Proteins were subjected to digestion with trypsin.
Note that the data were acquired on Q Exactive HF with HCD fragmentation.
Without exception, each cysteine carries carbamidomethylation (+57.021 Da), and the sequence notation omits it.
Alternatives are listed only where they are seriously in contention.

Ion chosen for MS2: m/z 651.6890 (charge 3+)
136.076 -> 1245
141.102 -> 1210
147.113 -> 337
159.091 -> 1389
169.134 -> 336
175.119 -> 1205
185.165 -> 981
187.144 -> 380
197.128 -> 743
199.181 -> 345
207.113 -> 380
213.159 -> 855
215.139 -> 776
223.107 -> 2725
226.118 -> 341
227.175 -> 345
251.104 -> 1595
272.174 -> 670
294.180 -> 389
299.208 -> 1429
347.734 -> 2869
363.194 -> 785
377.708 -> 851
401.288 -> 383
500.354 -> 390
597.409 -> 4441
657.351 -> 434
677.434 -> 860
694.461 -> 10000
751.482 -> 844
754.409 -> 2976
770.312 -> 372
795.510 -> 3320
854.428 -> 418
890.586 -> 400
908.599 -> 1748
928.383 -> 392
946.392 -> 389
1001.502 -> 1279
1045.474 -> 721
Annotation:
| m/z | ion |
|---|---|
| 175.119 | y1 |
| 401.288 | y3 |
| 500.354 | y4 |
| 597.409 | y5 |
| 299.208 | y5++ |
| 694.461 | y6 |
| 347.734 | y6++ |
| 795.510 | y7 |
| 908.599 | y8 |
| 251.104 | b2 |
| 946.392 | b9 |
| 1045.474 | b10 |
| 677.434 | y6-NH3 |
| 890.586 | y8-H2O |
| 770.312 | b7-H2O |
| 928.383 | b9-H2O |
| 223.107 | a2 |
| 169.134 | internal PV-CO |
| 185.165 | internal VL-CO |
| 187.144 | internal LT-CO |
| 197.128 | internal PV |
| 199.181 | internal IL-CO |
| 213.159 | internal VL |
| 215.139 | internal LT |
| 227.175 | internal IL |
| 294.180 | internal PPV |
| 136.076 | imm(Y) |
Assignment: SYIGM[Oxidation]GYSAVLTPPVILR
ID confidence: 0.99
Mods: oxidation on M5
Calculated mass: 1952.0441 Da
Matched intensity: 77%
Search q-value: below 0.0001
Neutral mass: 1952.045 Da
Order taken from the database: S1-Y2, I3-A9